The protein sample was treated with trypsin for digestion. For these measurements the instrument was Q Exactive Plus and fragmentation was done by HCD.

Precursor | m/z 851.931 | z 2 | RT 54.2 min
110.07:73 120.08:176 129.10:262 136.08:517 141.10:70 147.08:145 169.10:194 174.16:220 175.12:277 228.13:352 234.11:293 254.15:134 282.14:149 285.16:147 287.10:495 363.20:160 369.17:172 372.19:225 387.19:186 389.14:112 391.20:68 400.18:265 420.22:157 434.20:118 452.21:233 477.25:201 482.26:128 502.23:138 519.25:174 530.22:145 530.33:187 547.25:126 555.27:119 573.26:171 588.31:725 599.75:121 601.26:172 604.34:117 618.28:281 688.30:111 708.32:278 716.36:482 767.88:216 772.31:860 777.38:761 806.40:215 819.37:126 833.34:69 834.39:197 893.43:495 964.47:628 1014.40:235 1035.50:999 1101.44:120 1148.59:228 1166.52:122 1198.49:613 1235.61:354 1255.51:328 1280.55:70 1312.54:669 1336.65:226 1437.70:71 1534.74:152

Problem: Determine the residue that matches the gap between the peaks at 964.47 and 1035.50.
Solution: The gap comes to 71.03. The residue that fits is alanine (A), residue mass 71.04.

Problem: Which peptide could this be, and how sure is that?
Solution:
1. PAPTTSIAASSSLSQER, 0.99

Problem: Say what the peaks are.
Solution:
141.10 → a2+
169.10 → b2+
175.12 → y1+
502.23 → y4-NH3+
519.25 → y4+
555.27 → b6+
767.88 → y15++
806.40 → y7+
893.43 → y8+
964.47 → y9+
1035.50 → y10+
1148.59 → y11+
1235.61 → y12+
1336.65 → y13+
1437.70 → y14+
1534.74 → y15+

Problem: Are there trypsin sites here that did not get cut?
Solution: No missed sites.

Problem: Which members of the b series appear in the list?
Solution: b2 and b6.

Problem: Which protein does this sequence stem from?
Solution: Protein-glutamate methylesterase/protein-glutamine glutaminase 1 (cheB1, Q9KQD8), residues 144 to 160.